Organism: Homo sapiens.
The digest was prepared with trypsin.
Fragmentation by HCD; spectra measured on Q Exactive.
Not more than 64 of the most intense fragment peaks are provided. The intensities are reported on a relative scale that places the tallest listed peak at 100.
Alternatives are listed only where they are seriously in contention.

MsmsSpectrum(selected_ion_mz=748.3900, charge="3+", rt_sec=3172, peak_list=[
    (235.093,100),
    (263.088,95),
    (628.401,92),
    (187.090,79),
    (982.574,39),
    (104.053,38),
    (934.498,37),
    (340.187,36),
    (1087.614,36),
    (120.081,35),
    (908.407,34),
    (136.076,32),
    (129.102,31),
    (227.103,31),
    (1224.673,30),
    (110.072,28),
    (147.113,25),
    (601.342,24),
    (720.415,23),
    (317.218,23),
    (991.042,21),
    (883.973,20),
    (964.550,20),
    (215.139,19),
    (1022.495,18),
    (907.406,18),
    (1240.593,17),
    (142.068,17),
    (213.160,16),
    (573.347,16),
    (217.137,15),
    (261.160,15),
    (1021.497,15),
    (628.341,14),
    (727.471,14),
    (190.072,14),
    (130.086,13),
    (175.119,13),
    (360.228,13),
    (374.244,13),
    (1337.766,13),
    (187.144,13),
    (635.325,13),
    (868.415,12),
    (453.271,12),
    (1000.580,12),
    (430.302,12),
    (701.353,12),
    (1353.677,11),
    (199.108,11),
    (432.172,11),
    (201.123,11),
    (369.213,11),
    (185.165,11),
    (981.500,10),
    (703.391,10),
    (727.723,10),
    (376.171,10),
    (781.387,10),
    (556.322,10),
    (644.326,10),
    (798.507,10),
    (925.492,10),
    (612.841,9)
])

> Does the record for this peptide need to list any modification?
Yes, it is modified: oxidation on W12.

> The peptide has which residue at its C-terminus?
It is lysine (K).

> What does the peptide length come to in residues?
Its length is 20 residues.

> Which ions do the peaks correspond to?
235.093 a2
263.088 b2
628.401 y6
982.574 y9-H2O
104.053 imm M
934.498 y17²⁺
1087.614 y10
129.102 y1-H2O
1224.673 y11
110.072 imm H
147.113 y1
317.218 y3
991.042 y18²⁺
883.973 y16²⁺
215.139 int(IT)
213.160 int(VL)
727.471 y7
130.086 y1-NH3
1337.766 y12
187.144 int(IT-CO)
1000.580 y9
430.302 y4
199.108 int(PT)
432.172 int(TSQD)
369.213 int(AVPT)
185.165 int(VL-CO)
376.171 b3
798.507 y8
925.492 y17-H2O²⁺
612.841 y11²⁺

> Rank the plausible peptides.
MMITSQDVLHSW(+15.99)AVPTLGLK, probable, 90%

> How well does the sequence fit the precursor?
-0.4 ppm, based on a calculated m/z of 748.3903.

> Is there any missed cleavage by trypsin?
The peptide contains none.